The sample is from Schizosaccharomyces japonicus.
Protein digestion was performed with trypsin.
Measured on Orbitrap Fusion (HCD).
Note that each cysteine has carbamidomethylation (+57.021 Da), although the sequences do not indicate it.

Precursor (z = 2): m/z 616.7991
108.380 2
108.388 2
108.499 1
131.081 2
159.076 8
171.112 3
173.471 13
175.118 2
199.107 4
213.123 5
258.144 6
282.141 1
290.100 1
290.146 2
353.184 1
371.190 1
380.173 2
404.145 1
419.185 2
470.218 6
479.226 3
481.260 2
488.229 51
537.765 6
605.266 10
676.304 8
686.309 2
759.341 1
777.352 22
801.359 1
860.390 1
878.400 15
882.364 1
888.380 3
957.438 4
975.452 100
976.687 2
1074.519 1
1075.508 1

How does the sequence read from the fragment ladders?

Precursor m/z = 616.7991, charge = 2+, neutral mass = 1231.584 Da.

Reading from the C-terminal end, the y series starts at water plus a proton (19.018):
y1 175.118: +156.100 = R
y2 290.146: +115.028 = D
y3 419.185: +129.039 = E
y4 605.266: +186.081 = W
y5 676.304: +71.038 = A
y6 777.352: +101.048 = T
y7 878.400: +101.048 = T
y8 975.452: +97.052 = P
y9 1074.519: +99.067 = V
Beyond the last y ion, up to the whole peptide (MH+): 158.07 = a gap consistent with A + S, or G + T

b ions, from the N-terminus, starting at a proton (1.007):
b2 159.076: +158.069 = a gap consistent with A + S, or G + T
b3 258.144: +99.068 = V

Reading, N- to C-terminus: [158.069]VPTTAWEDR (unresolved stretches are given as masses).

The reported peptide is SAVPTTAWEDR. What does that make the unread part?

The gap of 158.069 is SA, calculated 158.069.
Its calculated mass is 1231.583 Da, and the precursor gives 1231.584.

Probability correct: 0.99
Identified fragments: {"a(2)": 131.08, "b(2)": 159.08, "internal AV": 171.11, "y(1)": 175.12, "internal PT": 199.11, "b(3)": 258.14, "y(2)": 290.15, "internal PTTA": 371.19, "y(6)-H2O²⁺": 380.17, "y(3)": 419.19, "y(8)-H2O²⁺": 479.23, "y(8)²⁺": 488.23, "y(9)²⁺": 537.77, "y(4)": 605.27, "y(5)": 676.30, "internal PTTAWE": 686.31, "y(6)-H2O": 759.34, "y(6)": 777.35, "y(7)-H2O": 860.39, "y(7)": 878.40, "y(8)-H2O": 957.44, "y(8)": 975.45, "y(9)": 1074.52}